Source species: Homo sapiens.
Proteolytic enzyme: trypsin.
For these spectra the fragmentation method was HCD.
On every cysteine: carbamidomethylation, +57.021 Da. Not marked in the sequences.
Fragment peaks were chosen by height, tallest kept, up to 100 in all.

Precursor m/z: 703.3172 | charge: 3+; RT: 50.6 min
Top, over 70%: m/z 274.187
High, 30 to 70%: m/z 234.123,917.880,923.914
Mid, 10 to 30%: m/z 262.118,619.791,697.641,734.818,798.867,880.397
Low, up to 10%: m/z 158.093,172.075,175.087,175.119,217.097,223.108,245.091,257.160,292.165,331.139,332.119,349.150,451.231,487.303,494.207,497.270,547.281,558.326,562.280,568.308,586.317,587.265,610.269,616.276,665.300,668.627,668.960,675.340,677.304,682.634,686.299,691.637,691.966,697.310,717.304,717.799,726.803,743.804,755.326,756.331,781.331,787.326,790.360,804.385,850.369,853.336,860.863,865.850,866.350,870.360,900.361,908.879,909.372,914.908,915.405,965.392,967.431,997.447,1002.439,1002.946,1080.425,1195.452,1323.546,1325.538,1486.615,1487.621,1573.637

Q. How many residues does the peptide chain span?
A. Length: 17 residues.

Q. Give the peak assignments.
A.
175.12,y1
274.19,y2
547.28,y5
675.34,y6
804.39,y7
562.28,y9^2+
619.79,y10^2+
677.30,y11^2+
734.82,y12^2+
798.87,y13^2+
880.40,y14^2+
587.27,y14^3+
923.91,y15^2+
616.28,y15^3+
997.45,y16^2+
665.30,y16^3+
262.12,b2
349.15,b3
870.36,b7
717.30,b11^2+
781.33,b12^2+
917.88,b15^2+
158.09,y1-17
257.16,y2-17
914.91,y15-18^2+
915.41,y15-17^2+
245.09,b2-17
331.14,b3-18
494.21,b4-18
853.34,b7-17
908.88,b15-18^2+
909.37,b15-17^2+
234.12,a2
697.31,precursor-18^3+
697.64,precursor-17^3+
292.17,internal YK
717.80,b11^2+ isotope

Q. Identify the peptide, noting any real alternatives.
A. NFSYKDDDRYEQASDVR (prob. 99%)